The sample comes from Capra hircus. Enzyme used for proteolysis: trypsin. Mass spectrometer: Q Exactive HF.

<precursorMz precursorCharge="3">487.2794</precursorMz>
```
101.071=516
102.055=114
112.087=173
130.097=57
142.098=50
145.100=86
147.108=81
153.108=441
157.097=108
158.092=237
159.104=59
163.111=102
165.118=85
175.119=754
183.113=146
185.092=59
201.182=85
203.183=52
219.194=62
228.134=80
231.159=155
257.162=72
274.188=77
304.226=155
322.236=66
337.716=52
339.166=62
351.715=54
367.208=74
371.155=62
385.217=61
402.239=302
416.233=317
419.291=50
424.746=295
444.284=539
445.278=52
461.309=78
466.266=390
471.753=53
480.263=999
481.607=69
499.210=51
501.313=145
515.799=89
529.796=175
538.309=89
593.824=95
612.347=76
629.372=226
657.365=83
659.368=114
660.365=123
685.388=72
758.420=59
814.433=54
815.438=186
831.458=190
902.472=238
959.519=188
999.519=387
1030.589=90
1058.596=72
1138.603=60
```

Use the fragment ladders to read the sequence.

The precursor ion at m/z 487.2794 carries charge 3+, so its neutral mass is 1458.816 Da.

y series | from C-terminus | start H2O + H+ (19.018):
y1 175.119: +156.101 = R
y2 274.188: +99.069 = V
y3 402.239: +128.051 = Q
y4 501.313: +99.074 = V
y5 629.372: +128.059 = Q
y6 758.420: +129.048 = E
y7 815.438: +57.018 = G
y8 902.472: +87.034 = S
y9 999.519: +97.047 = P
Delta mass, final y ion to intact peptide (MH+): 460.30 = R with the terminal +304.21

b ladder (N-terminus first), start = proton (1.007):
b1 461.309: +460.302 = R with the terminal +304.21
b? 831.458: +370.149 = a gap (residues unknown)
b? 959.519: +128.061 = Q
b? 1058.596: +99.077 = V
Mass difference, last b ion to MH+ minus H2O: 383.22 = a gap (residues unknown)

Matched peptide: [iTRAQ8plex]-RPSGEQVQVR. Calculated mass: 1458.821 Da.

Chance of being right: 99%
Peak assignments:
ion	m/z
imm(Q)	101.07
imm(E)	102.06
imm(R-NH3)	112.09
int(PS-CO)	157.10
y1-NH3	158.09
y1	175.12
int(PS)	185.09
int(QV)	228.13
b1^2	231.16
y2-NH3	257.16
y2	274.19
b4^2	351.72
int(PSGE)	371.16
y3-NH3	385.22
y3	402.24
b5^2	416.23
b1	461.31
b6-NH3^2	471.75
b6^2	480.26
parent-NH3^3	481.61
int(PSGEQ)	499.21
y4	501.31
b7^2	529.80
b8^2	593.82
y5-NH3	612.35
y5	629.37
b4-NH3	685.39
y6	758.42
b5-NH3	814.43
y7	815.44
b5	831.46
y8	902.47
b6	959.52
y9	999.52
a7	1030.59
b7	1058.60